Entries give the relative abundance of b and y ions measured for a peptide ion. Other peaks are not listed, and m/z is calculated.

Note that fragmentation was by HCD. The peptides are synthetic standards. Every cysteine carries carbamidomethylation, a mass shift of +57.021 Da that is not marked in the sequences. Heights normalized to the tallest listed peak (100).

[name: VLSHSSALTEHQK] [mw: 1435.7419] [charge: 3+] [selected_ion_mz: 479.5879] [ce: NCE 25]
peak | m/z | 相対強度 | 帰属
1 | 147.113 | 8 | y1
2 | 206.619 | 2 | y3++
3 | 213.160 | 20 | b2
4 | 275.171 | 5 | y2
5 | 300.192 | 4 | b3
6 | 321.664 | 12 | y5++
7 | 341.680 | 5 | b7++
8 | 378.206 | 5 | y6++
9 | 412.230 | 7 | y3
10 | 500.757 | 6 | y9++
11 | 524.283 | 3 | b5
12 | 541.273 | 12 | y4
13 | 569.286 | 21 | y10++
14 | 611.315 | 4 | b6
15 | 612.802 | 100 | y11++
16 | 642.321 | 36 | y5
17 | 669.344 | 37 | y12++
18 | 682.352 | 24 | b7
19 | 755.405 | 6 | y6
20 | 795.436 | 6 | b8
21 | 1000.506 | 12 | y9

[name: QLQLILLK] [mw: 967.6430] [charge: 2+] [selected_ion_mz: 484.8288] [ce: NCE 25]
peak | m/z | 相対強度 | 帰属
1 | 147.113 | 43 | y1
2 | 242.150 | 24 | b2
3 | 243.686 | 1 | y4++
4 | 260.197 | 36 | y2
5 | 300.228 | 1 | y5++
6 | 364.257 | 14 | y6++
7 | 370.208 | 6 | b3
8 | 373.281 | 100 | y3
9 | 420.799 | 3 | y7++
10 | 483.293 | 3 | b4
11 | 486.365 | 61 | y4
12 | 596.377 | 2 | b5
13 | 599.449 | 61 | y5
14 | 709.461 | 2 | b6
15 | 727.508 | 57 | y6
16 | 822.545 | 1 | b7
17 | 840.592 | 7 | y7

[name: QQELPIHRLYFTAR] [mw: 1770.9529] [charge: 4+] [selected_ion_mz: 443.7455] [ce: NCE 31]
peak | m/z | 相対強度 | 帰属
1 | 175.119 | 16 | y1
2 | 246.156 | 3 | y2
3 | 247.640 | 1 | y4++
4 | 257.124 | 1 | b2
5 | 347.204 | 9 | y3
6 | 355.198 | 6 | y8+++
7 | 386.167 | 2 | b3
8 | 392.893 | 1 | y9+++
9 | 425.244 | 43 | y10+++
10 | 462.938 | 5 | y11+++
11 | 463.764 | 12 | y7++
12 | 494.272 | 9 | y4
13 | 499.251 | 2 | b4
14 | 532.293 | 100 | y8++
15 | 533.288 | 17 | b13+++
16 | 588.835 | 36 | y9++
17 | 637.362 | 69 | y10++
18 | 657.336 | 4 | y5
19 | 693.904 | 4 | y11++
20 | 713.385 | 1 | b11++
21 | 758.425 | 2 | y12++
22 | 770.420 | 4 | y6

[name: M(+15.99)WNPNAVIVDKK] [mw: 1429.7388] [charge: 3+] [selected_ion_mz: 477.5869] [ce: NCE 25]
peak | m/z | 相対強度 | 帰属
1 | 138.108 | 1 | y2++
2 | 147.113 | 4 | y1
3 | 245.155 | 2 | y4++
4 | 275.208 | 27 | y2
5 | 301.697 | 17 | y5++
6 | 334.122 | 20 | b2
7 | 351.231 | 12 | y6++
8 | 386.750 | 4 | y7++
9 | 390.235 | 12 | y3
10 | 443.771 | 1 | y8++
11 | 448.165 | 16 | b3
12 | 489.303 | 47 | y4
13 | 492.298 | 33 | y9++
14 | 545.218 | 4 | b4
15 | 549.319 | 24 | y10++
16 | 602.387 | 100 | y5
17 | 642.359 | 6 | y11++
18 | 659.261 | 14 | b5
19 | 701.456 | 22 | y6
20 | 730.298 | 47 | b6
21 | 772.493 | 10 | y7
22 | 829.366 | 13 | b7
23 | 886.536 | 1 | y8
24 | 942.450 | 2 | b8
25 | 983.588 | 2 | y9
26 | 1097.631 | 1 | y10

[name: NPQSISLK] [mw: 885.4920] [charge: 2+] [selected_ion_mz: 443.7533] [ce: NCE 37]
peak | m/z | 相対強度 | 帰属
1 | 147.113 | 100 | y1
2 | 212.103 | 12 | b2
3 | 260.197 | 29 | y2
4 | 347.229 | 45 | y3
5 | 386.732 | 28 | y7++
6 | 427.194 | 8 | b4
7 | 547.345 | 45 | y5
8 | 675.404 | 20 | y6
9 | 772.456 | 7 | y7

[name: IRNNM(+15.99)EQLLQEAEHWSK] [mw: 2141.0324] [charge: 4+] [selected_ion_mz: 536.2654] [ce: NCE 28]
peak | m/z | 相対強度 | 帰属
1 | 147.113 | 7 | y1
2 | 234.145 | 13 | y2
3 | 249.643 | 6 | b4++
4 | 270.192 | 8 | b2
5 | 279.145 | 4 | y4++
6 | 323.160 | 30 | b5++
7 | 376.521 | 5 | y9+++
8 | 384.235 | 4 | b3
9 | 387.682 | 33 | b6++
10 | 414.216 | 4 | y10+++
11 | 420.224 | 20 | y3
12 | 443.706 | 13 | y7++
13 | 451.711 | 27 | b7++
14 | 456.902 | 2 | y11+++
15 | 498.278 | 52 | b4
16 | 507.736 | 40 | y8++
17 | 508.253 | 22 | b8++
18 | 548.928 | 3 | y13+++
19 | 557.283 | 21 | y4
20 | 564.278 | 100 | y9++
21 | 620.820 | 86 | y10++
22 | 645.314 | 28 | b5
23 | 665.983 | 2 | b16+++
24 | 676.990 | 4 | y16+++
25 | 684.849 | 31 | y11++
26 | 686.326 | 16 | y5
27 | 693.346 | 2 | b11++
28 | 749.370 | 21 | y12++
29 | 757.363 | 29 | y6
30 | 774.356 | 24 | b6
31 | 886.405 | 40 | y7
32 | 902.415 | 23 | b7
33 | 998.471 | 7 | b16++
34 | 1014.464 | 22 | y8
35 | 1015.499 | 16 | b8
36 | 1127.548 | 10 | y9
37 | 1128.583 | 7 | b9
38 | 1240.632 | 2 | y10

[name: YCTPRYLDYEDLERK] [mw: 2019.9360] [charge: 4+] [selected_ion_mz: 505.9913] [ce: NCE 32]
peak | m/z | 相対強度 | 帰属
1 | 147.113 | 44 | y1
2 | 152.111 | 5 | y2++
3 | 273.174 | 46 | y4++
4 | 303.214 | 18 | y2
5 | 324.101 | 27 | b2
6 | 330.687 | 32 | y5++
7 | 395.209 | 10 | y6++
8 | 432.257 | 42 | y3
9 | 476.740 | 41 | y7++
10 | 532.939 | 41 | y12+++
11 | 534.254 | 14 | y8++
12 | 535.242 | 17 | b8++
13 | 545.341 | 50 | y4
14 | 566.621 | 47 | y13+++
15 | 619.965 | 53 | y14+++
16 | 660.367 | 100 | y5
17 | 678.303 | 10 | b5
18 | 789.410 | 43 | y6
19 | 798.904 | 80 | y12++
20 | 849.428 | 6 | y13++
21 | 952.473 | 12 | y7
22 | 954.450 | 8 | b7
23 | 1067.500 | 8 | y8
24 | 1069.477 | 26 | b8

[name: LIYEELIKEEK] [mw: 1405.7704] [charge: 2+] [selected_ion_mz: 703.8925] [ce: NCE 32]
peak | m/z | 相対強度 | 帰属
1 | 147.113 | 11 | y1
2 | 227.175 | 62 | b2
3 | 276.155 | 17 | y2
4 | 380.234 | 1 | y6++
5 | 390.239 | 9 | b3
6 | 405.198 | 14 | y3
7 | 444.755 | 4 | y7++
8 | 509.277 | 6 | y8++
9 | 519.281 | 6 | b4
10 | 533.293 | 47 | y4
11 | 590.808 | 57 | y9++
12 | 646.377 | 28 | y5
13 | 647.350 | 19 | y10++
14 | 648.324 | 21 | b5
15 | 759.461 | 26 | y6
16 | 761.408 | 9 | b6
17 | 874.492 | 2 | b7
18 | 888.504 | 40 | y7
19 | 1017.546 | 41 | y8
20 | 1131.630 | 3 | b9
21 | 1180.610 | 100 | y9
22 | 1260.672 | 2 | b10
23 | 1293.694 | 5 | y10

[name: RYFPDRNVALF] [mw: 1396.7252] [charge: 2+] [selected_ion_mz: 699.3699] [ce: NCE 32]
peak | m/z | 相対強度 | 帰属
1 | 166.086 | 87 | y1
2 | 279.170 | 33 | y2
3 | 320.172 | 10 | b2
4 | 418.214 | 32 | b6++
5 | 467.240 | 39 | b3
6 | 475.236 | 32 | b7++
7 | 524.770 | 16 | b8++
8 | 560.288 | 54 | b9++
9 | 616.830 | 61 | b10++
10 | 679.320 | 100 | b5
11 | 719.420 | 96 | y6
12 | 835.421 | 8 | b6
13 | 931.500 | 48 | y8
14 | 1078.568 | 38 | y9
15 | 1241.631 | 46 | y10

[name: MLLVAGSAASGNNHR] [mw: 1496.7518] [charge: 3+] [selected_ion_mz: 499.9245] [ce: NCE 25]
peak | m/z | 相対強度 | 帰属
1 | 175.119 | 3 | y1
2 | 245.132 | 53 | b2
3 | 299.146 | 1 | y5++
4 | 312.178 | 2 | y2
5 | 342.662 | 2 | y6++
6 | 358.216 | 25 | b3
7 | 378.181 | 4 | y7++
8 | 413.699 | 5 | y8++
9 | 426.221 | 1 | y3
10 | 457.215 | 6 | y9++
11 | 457.284 | 3 | b4
12 | 485.726 | 35 | y10++
13 | 521.245 | 97 | y11++
14 | 528.321 | 1 | b5
15 | 540.264 | 2 | y4
16 | 570.779 | 69 | y12++
17 | 597.285 | 14 | y5
18 | 627.321 | 100 | y13++
19 | 683.863 | 19 | y14++
20 | 684.317 | 20 | y6
21 | 743.412 | 1 | b8
22 | 755.354 | 16 | y7
23 | 814.449 | 2 | b9
24 | 826.391 | 9 | y8
25 | 913.423 | 4 | y9
26 | 970.445 | 9 | y10
27 | 1041.482 | 12 | y11
28 | 1140.550 | 1 | y12

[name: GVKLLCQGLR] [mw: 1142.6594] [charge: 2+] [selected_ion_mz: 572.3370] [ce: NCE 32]
peak | m/z | 相対強度 | 帰属
1 | 157.097 | 4 | b2
2 | 175.119 | 8 | y1
3 | 285.192 | 6 | b3
4 | 288.203 | 2 | y2
5 | 317.160 | 1 | y5++
6 | 345.224 | 7 | y3
7 | 398.276 | 32 | b4
8 | 473.283 | 8 | y4
9 | 485.281 | 2 | b9++
10 | 494.292 | 72 | y8++
11 | 511.360 | 7 | b5
12 | 543.826 | 4 | y9++
13 | 633.314 | 49 | y5
14 | 671.391 | 1 | b6
15 | 746.398 | 100 | y6
16 | 859.482 | 97 | y7
17 | 969.555 | 1 | b9
18 | 987.577 | 22 | y8

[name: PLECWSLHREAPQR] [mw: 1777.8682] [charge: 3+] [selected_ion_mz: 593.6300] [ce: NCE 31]
peak | m/z | 相対強度 | 帰属
1 | 175.119 | 5 | y1
2 | 211.144 | 15 | b2
3 | 340.187 | 5 | b3
4 | 378.709 | 2 | y6++
5 | 400.230 | 2 | y3
6 | 447.239 | 3 | y7++
7 | 471.267 | 4 | y4
8 | 500.217 | 2 | b4
9 | 503.781 | 3 | y8++
10 | 547.297 | 8 | y9++
11 | 590.290 | 1 | b9++
12 | 600.310 | 2 | y5
13 | 640.336 | 13 | y10++
14 | 654.811 | 1 | b10++
15 | 686.297 | 1 | b5
16 | 690.330 | 2 | b11++
17 | 720.352 | 36 | y11++
18 | 738.856 | 1 | b12++
19 | 784.873 | 100 | y12++
20 | 802.886 | 1 | b13++
21 | 841.415 | 54 | y13++
22 | 1023.472 | 1 | b8

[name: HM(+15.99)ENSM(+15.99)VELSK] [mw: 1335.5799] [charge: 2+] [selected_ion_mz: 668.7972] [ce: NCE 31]
peak | m/z | 相対強度 | 帰属
1 | 147.113 | 60 | y1
2 | 234.145 | 100 | y2
3 | 285.102 | 43 | b2
4 | 347.229 | 48 | y3
5 | 476.271 | 24 | y4
6 | 990.366 | 31 | b8
7 | 1052.493 | 45 | y9
8 | 1103.450 | 21 | b9
9 | 1199.528 | 34 | y10

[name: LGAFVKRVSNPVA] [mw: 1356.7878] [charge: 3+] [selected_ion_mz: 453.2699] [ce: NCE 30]
peak | m/z | 相対強度 | 帰属
1 | 171.113 | 7 | b2
2 | 189.123 | 1 | y2
3 | 242.150 | 5 | b3
4 | 286.176 | 1 | y3
5 | 386.745 | 1 | b7++
6 | 389.218 | 2 | b4
7 | 436.279 | 1 | b8++
8 | 479.795 | 2 | b9++
9 | 485.296 | 1 | y9++
10 | 488.287 | 1 | b5
11 | 536.817 | 100 | b10++
12 | 585.343 | 14 | b11++
13 | 622.859 | 1 | y12++
14 | 634.877 | 2 | b12++
15 | 1072.626 | 1 | b10